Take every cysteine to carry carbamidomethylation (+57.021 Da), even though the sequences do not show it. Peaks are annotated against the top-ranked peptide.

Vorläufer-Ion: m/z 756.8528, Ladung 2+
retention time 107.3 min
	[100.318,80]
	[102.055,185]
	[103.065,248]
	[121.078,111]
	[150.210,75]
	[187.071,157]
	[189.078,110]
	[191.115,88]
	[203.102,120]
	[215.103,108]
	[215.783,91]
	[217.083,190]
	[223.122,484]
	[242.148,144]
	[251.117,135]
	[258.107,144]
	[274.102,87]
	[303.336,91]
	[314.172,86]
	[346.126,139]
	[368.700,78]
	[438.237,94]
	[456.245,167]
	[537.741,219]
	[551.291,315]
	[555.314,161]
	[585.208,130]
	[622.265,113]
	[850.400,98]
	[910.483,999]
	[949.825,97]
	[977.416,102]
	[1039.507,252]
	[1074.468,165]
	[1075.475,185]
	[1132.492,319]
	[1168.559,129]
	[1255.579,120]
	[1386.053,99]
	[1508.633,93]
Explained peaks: immonium E 102.055 | b3 258.107 | int(GES) 274.102 | y4 551.291 | b6-H2O 585.208 | y7 910.483 | y8 1039.507 | y9 1168.559 | y10 1255.579
Assignment: AGESEEPYVFQTR, probable
Mods: none; Formula: C66H97N17O24; Monoisotopic mass: 1511.6892 Da; Matched intensity: 35%; Backbone bonds with an ion: 5 of 12; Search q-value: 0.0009; Protein: SGT1-like protein (LOC112275288, A0A2K1IN92); Position in protein: 228-240; Taxon: Physcomitrium patens; Neutral mass: 1511.691 Da

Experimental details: Sampled organism(s): Physcomitrium patens. Conditions of this sample: material: protonema; treatment: high light; time: 1 h; mixed genotypes: wild type background (plastid roGFP2 sensor line) and gr1 knockout. The proteins underwent trypsin digestion. Tandem mass spectra were obtained on Q Exactive by means of HCD fragmentation.